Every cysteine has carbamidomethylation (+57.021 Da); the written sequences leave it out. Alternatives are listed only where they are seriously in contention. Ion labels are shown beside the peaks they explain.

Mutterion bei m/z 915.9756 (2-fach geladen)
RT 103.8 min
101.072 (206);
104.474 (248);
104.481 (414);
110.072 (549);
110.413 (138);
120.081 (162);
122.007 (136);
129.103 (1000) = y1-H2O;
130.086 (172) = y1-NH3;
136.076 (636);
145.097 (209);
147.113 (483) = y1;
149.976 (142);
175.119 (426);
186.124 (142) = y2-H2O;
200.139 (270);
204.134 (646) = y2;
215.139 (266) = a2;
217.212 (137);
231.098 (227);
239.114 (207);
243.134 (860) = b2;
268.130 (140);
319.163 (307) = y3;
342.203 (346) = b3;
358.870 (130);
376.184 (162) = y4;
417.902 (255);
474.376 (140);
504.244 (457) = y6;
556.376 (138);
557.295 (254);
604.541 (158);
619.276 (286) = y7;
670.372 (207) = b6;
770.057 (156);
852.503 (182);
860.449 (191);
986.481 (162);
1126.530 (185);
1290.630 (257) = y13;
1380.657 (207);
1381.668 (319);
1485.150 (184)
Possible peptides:
  IEVAKENTTIIDGAGDGK [99%]
Mods: none
Theoretical neutral mass: 1829.9371 Da
Precursor mass error: -0.2 ppm
Bond coverage: 10 of 17
Source protein: Chaperonin GroEL (groEL, Q7WNS4)
Protein's organism: Bordetella bronchiseptica
Measured neutral mass: 1829.937 Da

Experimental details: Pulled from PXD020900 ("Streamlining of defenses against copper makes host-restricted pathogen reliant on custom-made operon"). The analysed material came from Bordetella bronchiseptica. The sample: material: cells; medium: Stainer-Scholte medium. Peptides were produced with trypsin as the protease. The spectra were recorded on Q Exactive.